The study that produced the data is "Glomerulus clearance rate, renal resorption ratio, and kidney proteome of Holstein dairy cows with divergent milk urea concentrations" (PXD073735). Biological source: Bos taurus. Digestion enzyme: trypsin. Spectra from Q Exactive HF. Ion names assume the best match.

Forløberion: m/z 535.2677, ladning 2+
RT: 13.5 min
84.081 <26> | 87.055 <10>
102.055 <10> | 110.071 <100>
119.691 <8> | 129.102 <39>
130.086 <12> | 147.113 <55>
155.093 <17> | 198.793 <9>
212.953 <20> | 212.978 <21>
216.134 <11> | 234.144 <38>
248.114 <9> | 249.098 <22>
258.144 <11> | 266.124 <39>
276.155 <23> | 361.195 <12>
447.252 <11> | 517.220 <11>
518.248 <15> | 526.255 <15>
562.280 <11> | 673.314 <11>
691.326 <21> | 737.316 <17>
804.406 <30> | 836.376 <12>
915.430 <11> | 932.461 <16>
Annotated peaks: 84.08 Imm-K-NH3 | 87.06 Imm-N | 102.06 Imm-E | 110.07 Imm-H | 129.10 y1-H2O+ | 130.09 y1-NH3+ | 147.11 y1+ | 216.13 y2-H2O+ | 234.14 y2+ | 248.11 b2-H2O+ | 249.10 b2-NH3+ | 266.12 b2+ | 361.20 b3-H2O+ | 447.25 y4+ | 526.26 precursor-H2O++ | 562.28 y5+ | 673.31 y6-H2O+ | 691.33 y6+ | 737.32 b6+ | 804.41 y7+ | 836.38 b7+ | 915.43 y8-NH3+ | 932.46 y8+
Suggested sequence: HQIEDNVSK [secure]
Mods: none
Chemical formula: C44H72N14O17
Precursor mass error: +0.8 ppm
Share of listed intensity explained: 80%
Bonds covered: 8 of 8
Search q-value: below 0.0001
Protein's organism: Bos taurus
Precursor neutral mass: 1068.521 Da